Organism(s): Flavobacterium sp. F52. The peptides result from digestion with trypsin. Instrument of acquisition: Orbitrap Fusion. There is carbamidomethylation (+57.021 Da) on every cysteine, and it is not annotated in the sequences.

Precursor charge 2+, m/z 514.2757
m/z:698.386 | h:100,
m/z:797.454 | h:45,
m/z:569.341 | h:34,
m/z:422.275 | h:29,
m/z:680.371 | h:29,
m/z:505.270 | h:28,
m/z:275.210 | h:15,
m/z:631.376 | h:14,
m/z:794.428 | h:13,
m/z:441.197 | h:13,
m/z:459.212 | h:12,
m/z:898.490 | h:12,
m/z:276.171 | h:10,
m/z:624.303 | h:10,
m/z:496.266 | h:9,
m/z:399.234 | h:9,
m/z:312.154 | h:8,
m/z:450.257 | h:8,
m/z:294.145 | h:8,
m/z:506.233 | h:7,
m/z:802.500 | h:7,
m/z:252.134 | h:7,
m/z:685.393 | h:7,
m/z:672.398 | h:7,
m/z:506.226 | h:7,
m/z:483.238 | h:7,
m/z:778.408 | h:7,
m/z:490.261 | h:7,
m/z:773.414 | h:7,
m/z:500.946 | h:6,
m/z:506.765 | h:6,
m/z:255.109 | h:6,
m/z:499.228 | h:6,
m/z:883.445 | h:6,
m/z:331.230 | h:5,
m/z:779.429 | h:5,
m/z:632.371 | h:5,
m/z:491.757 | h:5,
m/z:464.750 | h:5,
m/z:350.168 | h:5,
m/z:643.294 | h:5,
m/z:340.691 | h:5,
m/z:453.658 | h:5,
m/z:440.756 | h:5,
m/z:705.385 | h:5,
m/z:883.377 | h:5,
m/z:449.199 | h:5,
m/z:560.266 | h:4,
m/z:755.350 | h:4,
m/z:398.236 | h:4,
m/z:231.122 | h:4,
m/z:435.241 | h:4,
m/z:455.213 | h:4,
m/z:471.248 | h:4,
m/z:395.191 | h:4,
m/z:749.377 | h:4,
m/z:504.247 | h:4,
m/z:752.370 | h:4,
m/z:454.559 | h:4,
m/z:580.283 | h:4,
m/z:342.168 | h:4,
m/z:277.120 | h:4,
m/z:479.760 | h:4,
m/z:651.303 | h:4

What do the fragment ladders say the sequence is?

Precursor m/z 514.2757 at 2+ works out to 1026.537 Da neutral mass.

y series from the C-terminal end, starting value H2O + H+ (19.018):
y2 275.210: +256.192 = a mass that would fit K + K
y3 422.275: +147.065 = F
y4 569.341: +147.066 = F
y5 698.386: +129.045 = E
y6 797.454: +99.068 = V
y7 898.490: +101.036 = T
Gap from the last y ion to MH+: 129.05 = E

Reading, N- to C-terminus: ETVEFF<gap 256.192> (unresolved stretches are given as masses).

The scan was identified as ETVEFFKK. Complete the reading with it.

256.192 Da is KK, whose residues add up to 256.190.
The peptide's calculated mass is 1026.539 Da.

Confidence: secure, 99%
Peak identities:
698.386: y5
797.454: y6
569.341: y4
422.275: y3
680.371: y5-H2O
505.270: parent-H2O 2+
275.210: y2
441.197: b4-H2O
459.212: b4
898.490: y7
276.171: FK internal
399.234: y6 2+
312.154: b3-H2O
340.691: y5-H2O 2+
440.756: y7-H2O 2+
277.120: EF internal